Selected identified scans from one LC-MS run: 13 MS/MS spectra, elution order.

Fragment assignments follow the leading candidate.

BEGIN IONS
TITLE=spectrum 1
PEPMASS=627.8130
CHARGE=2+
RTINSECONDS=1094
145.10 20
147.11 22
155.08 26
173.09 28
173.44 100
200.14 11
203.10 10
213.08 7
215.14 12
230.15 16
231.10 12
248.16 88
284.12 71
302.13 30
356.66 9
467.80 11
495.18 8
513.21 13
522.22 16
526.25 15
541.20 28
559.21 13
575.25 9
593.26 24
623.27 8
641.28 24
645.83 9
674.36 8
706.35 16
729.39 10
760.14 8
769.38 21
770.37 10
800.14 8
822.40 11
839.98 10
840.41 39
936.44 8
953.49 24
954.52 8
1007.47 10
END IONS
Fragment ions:
| m/z | ion |
|---|---|
| 147.11 | y1 +K |
| 248.16 | y2 +T |
| 526.25 | y4 +YD |
| 641.28 | y5 +D |
| 769.38 | y6 +K |
| 840.41 | y7 +A |
| 953.49 | y8 +I |
| 173.09 | b2 +AT |
| 302.13 | b3 +E |
| 729.39 | b7 |
| 1007.47 | b9 +YD |
| 230.15 | y2-H2O |
| 623.27 | y5-H2O |
| 822.40 | y7-H2O |
| 155.08 | b2-H2O |
| 284.12 | b3-H2O |
| 145.10 | a2 |
| 200.14 | internal AK |
| 203.10 | internal TE-CO |
| 231.10 | internal TE |
| 522.22 | internal KDYD |
Suggested sequence: ATEIAKDYDTK (firm, 99%)

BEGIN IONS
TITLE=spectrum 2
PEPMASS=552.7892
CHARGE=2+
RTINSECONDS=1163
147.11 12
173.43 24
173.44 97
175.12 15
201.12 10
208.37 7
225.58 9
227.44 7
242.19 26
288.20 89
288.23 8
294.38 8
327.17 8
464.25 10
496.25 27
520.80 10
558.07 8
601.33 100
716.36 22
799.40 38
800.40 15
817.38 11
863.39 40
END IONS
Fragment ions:
| m/z | ion |
|---|---|
| 175.12 | y1 +R |
| 288.20 | y2 +L |
| 601.33 | y5 +PTD |
| 716.36 | y6 +D |
| 863.39 | y7 +M[+15.9949] |
| 496.25 | y8 2+ +K |
| 242.19 | b2 +LK |
| 817.38 | b7 |
| 464.25 | y8-CH4SO 2+ |
Suggested sequence: LKM[+15.9949]DPTDLR (firm, 99%)

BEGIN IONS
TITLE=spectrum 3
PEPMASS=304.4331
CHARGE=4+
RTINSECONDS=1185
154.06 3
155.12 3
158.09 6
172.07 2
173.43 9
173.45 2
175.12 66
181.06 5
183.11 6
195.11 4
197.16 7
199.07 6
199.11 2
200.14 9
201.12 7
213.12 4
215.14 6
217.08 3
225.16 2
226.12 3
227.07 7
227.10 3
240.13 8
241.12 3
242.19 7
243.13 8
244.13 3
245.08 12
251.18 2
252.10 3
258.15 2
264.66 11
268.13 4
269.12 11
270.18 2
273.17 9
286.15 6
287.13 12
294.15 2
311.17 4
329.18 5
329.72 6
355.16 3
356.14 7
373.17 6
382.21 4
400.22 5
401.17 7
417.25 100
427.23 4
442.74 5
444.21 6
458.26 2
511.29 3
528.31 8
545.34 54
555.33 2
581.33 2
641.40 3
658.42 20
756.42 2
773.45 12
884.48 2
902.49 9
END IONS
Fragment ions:
| m/z | ion |
|---|---|
| 175.12 | y1 +R |
| 417.25 | y3 +IE |
| 545.34 | y4 +K |
| 273.17 | y4 2+ |
| 658.42 | y5 +L |
| 329.72 | y5 2+ |
| 773.45 | y6 +D |
| 902.49 | y7 +E |
| 158.09 | y1-NH3 |
| 287.13 | y2-NH3 |
| 400.22 | y3-NH3 |
| 528.31 | y4-NH3 |
| 264.66 | y4-NH3 2+ |
| 641.40 | y5-NH3 |
| 756.42 | y6-NH3 |
| 884.48 | y7-H2O |
| 442.74 | y7-H2O 2+ |
| 213.12 | b4-NH3 2+ |
| 200.14 | internal AK |
| 215.14 | internal IE-CO |
| 217.08 | internal ED-CO |
| 227.07 | internal ED-H2O |
| 240.13 | internal KE-H2O |
| 242.19 | internal LK |
| 243.13 | internal IE |
| 245.08 | internal ED |
| 258.15 | internal KE |
| 311.17 | internal AKE-H2O |
| 329.18 | internal AKE |
| 355.16 | internal KED-H2O |
| 373.17 | internal KED |
| 444.21 | internal AKED |
Suggested sequence: IAKEDLKIER (firm, 99%)

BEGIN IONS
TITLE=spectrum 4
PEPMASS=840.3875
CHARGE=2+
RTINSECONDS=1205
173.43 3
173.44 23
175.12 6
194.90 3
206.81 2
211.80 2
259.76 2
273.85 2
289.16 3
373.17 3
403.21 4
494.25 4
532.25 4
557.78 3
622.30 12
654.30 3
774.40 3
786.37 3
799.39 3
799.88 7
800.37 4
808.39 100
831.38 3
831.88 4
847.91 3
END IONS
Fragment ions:
| m/z | ion |
|---|---|
| 175.12 | y1 +R |
| 289.16 | y2 +N |
| 403.21 | y3 +N |
| 532.25 | y4 +E |
| 654.30 | y10 2+ |
| 373.17 | b4 |
| 622.30 | y10-CH4SO 2+ |
| 808.39 | precursor-CH4SO 2+ |
| 831.38 | precursor-H2O 2+ |
| 831.88 | precursor-NH3 2+ |
Suggested sequence: SGIDETM[+15.9949]RIEENNR (good, 90%)

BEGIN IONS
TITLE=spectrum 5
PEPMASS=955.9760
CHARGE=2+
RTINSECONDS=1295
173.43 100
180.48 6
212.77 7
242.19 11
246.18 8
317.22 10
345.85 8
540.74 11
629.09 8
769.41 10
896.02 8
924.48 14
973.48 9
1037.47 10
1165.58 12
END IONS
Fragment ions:
| m/z | ion |
|---|---|
| 246.18 | y2 +VK |
| 317.22 | y3 +A |
| 1037.47 | y9 |
| 1165.58 | y10 +K |
| 242.19 | b2 +LK |
| 973.48 | y9-CH4SO |
Suggested sequence: LKEM[+15.9949]DIKLEM[+15.9949]SDEAVK (good, 90%)

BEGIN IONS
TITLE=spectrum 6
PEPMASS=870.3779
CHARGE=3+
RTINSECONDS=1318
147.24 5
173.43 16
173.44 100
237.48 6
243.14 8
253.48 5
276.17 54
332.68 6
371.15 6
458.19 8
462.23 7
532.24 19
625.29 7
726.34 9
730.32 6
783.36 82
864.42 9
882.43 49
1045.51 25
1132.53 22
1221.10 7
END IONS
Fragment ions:
| m/z | ion |
|---|---|
| 276.17 | y2 +TR |
| 462.23 | y4 +AD |
| 726.34 | y6 +TY |
| 783.36 | y7 +G |
| 882.43 | y8 +V |
| 1132.53 | y10 +SY |
| 243.14 | b2 +NK |
| 532.24 | b5 +SSD |
| 864.42 | y8-H2O |
| 371.15 | internal DPTG |
| 458.19 | internal PTGSD |
Suggested sequence: NKSSDPTGSDTSGNESYVGTYADTR (good, 90%)

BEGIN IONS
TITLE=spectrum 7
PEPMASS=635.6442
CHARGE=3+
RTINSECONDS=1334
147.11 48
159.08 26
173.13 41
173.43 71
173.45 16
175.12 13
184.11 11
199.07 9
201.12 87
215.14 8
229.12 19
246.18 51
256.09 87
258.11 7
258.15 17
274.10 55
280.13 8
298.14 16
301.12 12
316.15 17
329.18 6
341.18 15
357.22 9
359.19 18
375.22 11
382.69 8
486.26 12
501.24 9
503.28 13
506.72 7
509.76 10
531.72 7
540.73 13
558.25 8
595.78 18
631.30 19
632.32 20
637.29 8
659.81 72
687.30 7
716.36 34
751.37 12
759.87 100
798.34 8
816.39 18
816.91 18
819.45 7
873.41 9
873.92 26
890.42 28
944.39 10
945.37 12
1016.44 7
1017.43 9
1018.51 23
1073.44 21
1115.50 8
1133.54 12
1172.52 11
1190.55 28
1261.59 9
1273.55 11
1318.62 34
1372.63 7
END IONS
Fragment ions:
| m/z | ion |
|---|---|
| 147.11 | y1 +K |
| 246.18 | y2 +V |
| 375.22 | y3 +E |
| 503.28 | y4 +Q |
| 632.32 | y5 +E |
| 890.42 | y7 +EE |
| 1018.51 | y8 +K |
| 509.76 | y8 2+ |
| 1133.54 | y9 +D |
| 1190.55 | y10 +G |
| 595.78 | y10 2+ |
| 1261.59 | y11 +A |
| 631.30 | y11 2+ |
| 1318.62 | y12 +G |
| 659.81 | y12 2+ |
| 716.36 | y13 2+ +L |
| 759.87 | y14 2+ +S |
| 873.92 | y16 2+ +DI |
| 159.08 | b2 +GT |
| 274.10 | b3 +D |
| 637.29 | b13 2+ |
| 357.22 | y3-H2O |
| 486.26 | y4-NH3 |
| 501.24 | y8-NH3 2+ |
| 256.09 | b3-H2O |
| 173.13 | internal IS-CO |
| 201.12 | internal IS |
| 229.12 | internal DI |
| 258.11 | internal EQ |
| 258.15 | internal KE |
| 298.14 | internal DIS-H2O |
| 301.12 | internal GAGD |
| 316.15 | internal DIS |
| 329.18 | internal SLGA |
Suggested sequence: GTDISLGAGDKEEEQEVK (firm, 99%)

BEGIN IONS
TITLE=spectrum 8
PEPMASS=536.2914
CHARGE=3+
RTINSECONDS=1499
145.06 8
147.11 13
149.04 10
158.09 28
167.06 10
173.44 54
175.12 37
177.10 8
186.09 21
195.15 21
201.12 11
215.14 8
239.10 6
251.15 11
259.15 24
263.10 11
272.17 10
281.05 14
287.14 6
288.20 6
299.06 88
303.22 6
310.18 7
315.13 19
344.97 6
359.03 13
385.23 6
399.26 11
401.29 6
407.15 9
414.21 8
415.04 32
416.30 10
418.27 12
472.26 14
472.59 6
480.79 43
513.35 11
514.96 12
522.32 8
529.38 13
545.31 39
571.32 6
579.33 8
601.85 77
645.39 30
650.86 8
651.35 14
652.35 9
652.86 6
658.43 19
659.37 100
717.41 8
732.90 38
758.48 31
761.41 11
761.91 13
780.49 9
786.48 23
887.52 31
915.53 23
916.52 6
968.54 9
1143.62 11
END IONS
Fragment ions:
| m/z | ion |
|---|---|
| 147.11 | y1 +K |
| 303.22 | y2 +R |
| 416.30 | y3 +L |
| 529.38 | y4 +L |
| 658.43 | y5 +E |
| 786.48 | y6 +Q |
| 915.53 | y7 +E |
| 522.32 | y8 2+ +K |
| 579.33 | y9 2+ +N |
| 717.41 | y11 2+ +LY |
| 287.14 | b2 +[+42.0106]-ML |
| 385.23 | y6-NH3 2+ |
| 652.35 | y10-NH3 2+ |
| 259.15 | a2 |
Suggested sequence: [+42.0106]-MLYNKEQELLRK (good, 90%)

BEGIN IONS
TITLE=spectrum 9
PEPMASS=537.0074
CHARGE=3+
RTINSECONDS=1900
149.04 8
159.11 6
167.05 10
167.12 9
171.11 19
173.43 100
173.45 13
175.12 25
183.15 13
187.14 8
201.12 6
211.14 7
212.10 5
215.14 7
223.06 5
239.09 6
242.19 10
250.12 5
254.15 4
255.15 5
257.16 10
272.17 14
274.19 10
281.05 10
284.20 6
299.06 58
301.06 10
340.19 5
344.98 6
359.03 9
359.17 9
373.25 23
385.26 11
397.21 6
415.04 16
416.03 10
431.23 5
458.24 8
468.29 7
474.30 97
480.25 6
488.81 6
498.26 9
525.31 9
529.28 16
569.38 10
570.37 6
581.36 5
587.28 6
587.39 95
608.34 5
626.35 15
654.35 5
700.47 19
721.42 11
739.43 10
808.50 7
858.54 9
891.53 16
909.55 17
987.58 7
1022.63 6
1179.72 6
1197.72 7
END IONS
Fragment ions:
| m/z | ion |
|---|---|
| 175.12 | y1 +R |
| 274.19 | y2 +V |
| 373.25 | y3 +V |
| 474.30 | y4 +T |
| 587.39 | y5 +L |
| 700.47 | y6 +I |
| 858.54 | y8 +GT |
| 987.58 | y9 +E |
| 1197.72 | y11 +PI |
| 171.11 | b2 +AV |
| 284.20 | b3 +I |
| 808.50 | b8 |
| 1022.63 | b10 +TI |
| 257.16 | y2-NH3 |
| 569.38 | y5-H2O |
| 891.53 | b9-H2O |
| 183.15 | internal PI-CO |
| 187.14 | internal TI-CO |
| 201.12 | internal TV |
| 211.14 | internal PI |
| 215.14 | internal TI |
| 242.19 | internal IK |
| 340.19 | internal PIE |
| 397.21 | internal PIEG |
| 468.29 | internal KPIE |
| 498.26 | internal PIEGT |
Suggested sequence: AVIKPIEGTILTVVR (firm, 99%)

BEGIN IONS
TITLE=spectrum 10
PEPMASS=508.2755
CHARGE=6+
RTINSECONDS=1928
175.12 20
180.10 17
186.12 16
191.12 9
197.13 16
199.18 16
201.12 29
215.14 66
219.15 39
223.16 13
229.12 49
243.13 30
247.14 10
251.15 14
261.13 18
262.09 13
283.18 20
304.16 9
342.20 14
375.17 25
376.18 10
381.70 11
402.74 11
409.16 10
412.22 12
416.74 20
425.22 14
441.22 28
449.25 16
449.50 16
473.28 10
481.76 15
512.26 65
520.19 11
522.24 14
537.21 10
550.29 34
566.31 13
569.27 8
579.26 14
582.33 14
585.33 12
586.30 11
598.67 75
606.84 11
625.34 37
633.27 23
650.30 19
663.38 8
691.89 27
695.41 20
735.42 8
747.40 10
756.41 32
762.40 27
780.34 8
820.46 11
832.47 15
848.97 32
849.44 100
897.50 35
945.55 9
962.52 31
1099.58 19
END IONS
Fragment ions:
| m/z | ion |
|---|---|
| 175.12 | y1 +R |
| 304.16 | y2 +E |
| 441.22 | y3 +H |
| 512.26 | y4 +A |
| 625.34 | y5 +I |
| 762.40 | y6 +H |
| 381.70 | y6 2+ |
| 849.44 | y7 +S |
| 425.22 | y7 2+ |
| 962.52 | y8 +I |
| 481.76 | y8 2+ |
| 1099.58 | y9 +H |
| 550.29 | y9 2+ |
| 606.84 | y10 2+ +L |
| 663.38 | y11 2+ +L |
| 691.89 | y12 2+ +G |
| 756.41 | y13 2+ +E |
| 820.46 | y14 2+ +K |
| 848.97 | y15 2+ +G |
| 566.31 | y15 3+ |
| 897.50 | y16 2+ +P |
| 598.67 | y16 3+ |
| 261.13 | b2 +IM[+15.9949] |
| 375.17 | b3 +N |
| 522.24 | b4 +F |
| 579.26 | b5 +G |
| 650.30 | b6 +A |
| 747.40 | y13-H2O 2+ |
| 197.13 | b2-CH4SO |
| 586.30 | b6-CH4SO |
| 633.27 | b6-NH3 |
| 780.34 | b7-NH3 |
| 186.12 | internal GK |
| 201.12 | internal IS |
| 215.14 | internal EI-CO |
| 219.15 | internal FV-CO |
| 223.16 | internal LH-CO |
| 229.12 | internal VE |
| 243.13 | internal EI |
| 247.14 | internal FV |
| 251.15 | internal LH |
| 262.09 | internal M[+15.9949]N |
| 283.18 | internal PGK |
| 342.20 | internal VEI |
| 409.16 | internal M[+15.9949]NF |
| 412.22 | internal PGKE |
| 582.33 | internal PGKEGL |
Suggested sequence: IM[+15.9949]NFGAFVEILPGKEGLLHISHIAHER (firm, 99%)

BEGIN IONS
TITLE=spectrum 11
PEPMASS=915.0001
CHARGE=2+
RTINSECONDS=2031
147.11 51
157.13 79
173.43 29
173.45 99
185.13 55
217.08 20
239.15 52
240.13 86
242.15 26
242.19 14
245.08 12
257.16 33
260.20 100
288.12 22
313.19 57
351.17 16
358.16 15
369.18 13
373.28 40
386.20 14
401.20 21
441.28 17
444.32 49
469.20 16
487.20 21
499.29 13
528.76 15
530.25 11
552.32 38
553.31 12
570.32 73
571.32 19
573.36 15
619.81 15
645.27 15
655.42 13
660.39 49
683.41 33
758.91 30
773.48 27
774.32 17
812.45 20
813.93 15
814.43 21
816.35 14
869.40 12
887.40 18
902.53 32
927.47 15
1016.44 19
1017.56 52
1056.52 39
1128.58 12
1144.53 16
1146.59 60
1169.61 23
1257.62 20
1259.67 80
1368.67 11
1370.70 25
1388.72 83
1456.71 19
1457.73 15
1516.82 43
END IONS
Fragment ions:
| m/z | ion |
|---|---|
| 147.11 | y1 +K |
| 260.20 | y2 +L |
| 373.28 | y3 +I |
| 444.32 | y4 +A |
| 573.36 | y5 +E |
| 660.39 | y6 +S |
| 773.48 | y7 +L |
| 902.53 | y8 +E |
| 1017.56 | y9 +D |
| 1146.59 | y10 +E |
| 1259.67 | y11 +L |
| 1388.72 | y12 +E |
| 1516.82 | y13 +K |
| 758.91 | y13 2+ |
| 185.13 | b2 +AL |
| 313.19 | b3 +Q |
| 441.28 | b4 +K |
| 570.32 | b5 +E |
| 683.41 | b6 +L |
| 812.45 | b7 +E |
| 927.47 | b8 +D |
| 1056.52 | b9 +E |
| 528.76 | b9 2+ |
| 1169.61 | b10 +L |
| 1456.71 | b13 +SEA |
| 242.19 | y2-H2O |
| 1128.58 | y10-H2O |
| 1370.70 | y12-H2O |
| 813.93 | y14-H2O 2+ |
| 814.43 | y14-NH3 2+ |
| 552.32 | b5-H2O |
| 619.81 | b11-H2O 2+ |
| 157.13 | a2 |
| 655.42 | a6 |
| 217.08 | internal SE |
| 242.15 | internal LQ |
| 245.08 | internal ED |
| 257.16 | internal QK |
| 288.12 | internal SEA |
| 358.16 | internal LED |
| 386.20 | internal QKE |
| 401.20 | internal LSEA |
| 499.29 | internal LQKE |
Suggested sequence: ALQKELEDELSEAILK (firm, 99%)

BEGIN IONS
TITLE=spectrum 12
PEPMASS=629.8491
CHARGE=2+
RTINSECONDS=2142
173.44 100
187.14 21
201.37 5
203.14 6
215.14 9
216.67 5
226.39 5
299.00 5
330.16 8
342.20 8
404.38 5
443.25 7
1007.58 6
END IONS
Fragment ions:
| m/z | ion |
|---|---|
| 203.14 | y2 +IA |
| 215.14 | b2 +TI |
| 330.16 | b3 +D |
| 443.25 | b4 +L |
| 187.14 | a2 |
| 342.20 | internal IDL |
Suggested sequence: TIDLLVDNATIA (good, 90%)

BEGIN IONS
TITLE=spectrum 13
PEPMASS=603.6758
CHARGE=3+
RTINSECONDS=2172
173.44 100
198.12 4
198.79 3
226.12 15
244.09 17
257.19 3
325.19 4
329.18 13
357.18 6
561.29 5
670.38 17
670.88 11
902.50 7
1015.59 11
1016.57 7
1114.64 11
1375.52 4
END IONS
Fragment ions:
| m/z | ion |
|---|---|
| 561.29 | y4 |
| 902.50 | y7 +EVI |
| 1015.59 | y8 +L |
| 1114.64 | y9 +V |
| 670.38 | y11 2+ +PQ |
| 244.09 | b3 +AGD |
| 357.18 | b4 +I |
| 329.18 | y5-NH3 2+ |
| 325.19 | internal PQV |
Suggested sequence: AGDIIPQVLEVIKEER (good, 90%)

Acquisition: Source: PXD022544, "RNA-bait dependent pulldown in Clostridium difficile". The sample was taken from Clostridioides difficile 630. RNA-binding proteins of Clostridium difficile strain 630 were captured from cell lysate with biotinylated bait RNAs on streptavidin beads and identified by mass spectrometry. Experimental condition: strain: 630; material: cell lysate; extract: RNA-bait pull-down eluate (streptavidin beads). Proteolysis: trypsin. Instrument: Orbitrap Fusion; fragmentation: HCD.